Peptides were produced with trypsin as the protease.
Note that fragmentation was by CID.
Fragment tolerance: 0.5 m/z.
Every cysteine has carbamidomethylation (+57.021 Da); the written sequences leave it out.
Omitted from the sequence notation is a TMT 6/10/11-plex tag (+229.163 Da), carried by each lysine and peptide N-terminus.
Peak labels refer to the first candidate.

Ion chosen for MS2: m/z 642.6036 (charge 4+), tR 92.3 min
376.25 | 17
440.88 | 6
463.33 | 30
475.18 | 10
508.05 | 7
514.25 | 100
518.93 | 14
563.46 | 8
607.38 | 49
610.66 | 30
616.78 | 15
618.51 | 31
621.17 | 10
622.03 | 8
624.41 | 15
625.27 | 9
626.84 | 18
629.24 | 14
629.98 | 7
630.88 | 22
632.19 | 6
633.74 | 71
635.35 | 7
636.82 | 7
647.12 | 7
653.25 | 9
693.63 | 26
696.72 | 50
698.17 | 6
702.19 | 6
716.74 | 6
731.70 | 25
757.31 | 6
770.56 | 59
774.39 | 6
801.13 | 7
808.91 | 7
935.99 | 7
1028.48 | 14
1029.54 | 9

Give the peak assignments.
y1 376.25 | y2 463.33 | y3 610.66 | y7 1028.48 | y8++ 693.63 | y9++ 757.31 | y10++ 801.13 | y11+++ 563.46 | y15+++ 702.19 | b10++ 770.56 | b8-H2O++ 518.93 | y7 isotope 1029.54

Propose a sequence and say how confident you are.
YATDISSSQKPSFSFSK (99%)

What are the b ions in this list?
b10.